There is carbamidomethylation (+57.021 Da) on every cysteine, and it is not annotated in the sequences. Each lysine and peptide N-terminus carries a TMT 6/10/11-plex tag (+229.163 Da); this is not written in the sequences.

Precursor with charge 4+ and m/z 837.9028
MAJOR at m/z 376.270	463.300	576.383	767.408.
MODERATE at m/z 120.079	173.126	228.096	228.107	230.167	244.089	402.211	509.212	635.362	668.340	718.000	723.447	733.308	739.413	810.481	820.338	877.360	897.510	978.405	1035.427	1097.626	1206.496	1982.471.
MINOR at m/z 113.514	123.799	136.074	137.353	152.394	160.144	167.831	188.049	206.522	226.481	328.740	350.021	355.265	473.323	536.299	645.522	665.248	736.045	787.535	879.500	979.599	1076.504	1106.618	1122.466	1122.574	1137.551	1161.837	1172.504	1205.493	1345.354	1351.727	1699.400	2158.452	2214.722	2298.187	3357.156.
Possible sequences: {"GN[Deamidated]DTDSGTGSTVENSSGDLNLSISSFLSK": 0.95}
Theoretical neutral mass: 3347.6258 Da | Precursor error: -13.0 ppm | Matched intensity: 46% | Observed mass: 3347.582 Da
What each peak is: y1 = 376.270, y2 = 463.300, y3 = 576.383, y4 = 723.447, y5 = 810.481, y6 = 897.510, y8 = 1097.626, b2 = 402.211, b5 = 733.308, b6 = 820.338, b7 = 877.360, b8 = 978.405, b9 = 1035.427, b10 = 1122.466, y6-H2O = 879.500, b11-H2O = 1205.493, internal-EN = 244.089, imm. F = 120.079, intact tag = 230.167

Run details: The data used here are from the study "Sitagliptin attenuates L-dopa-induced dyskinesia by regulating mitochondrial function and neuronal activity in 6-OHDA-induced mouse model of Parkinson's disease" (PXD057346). The sample is from Mus musculus. Conditions of this sample: run type: fraction series; material: striatum; mixed conditions: vehicle + L-dopa and sitagliptin + L-dopa; fraction: fraction 01. The enzyme used for digestion was trypsin. The peptide ions were fragmented by HCD; the mass spectrometer was Orbitrap Exploris 240.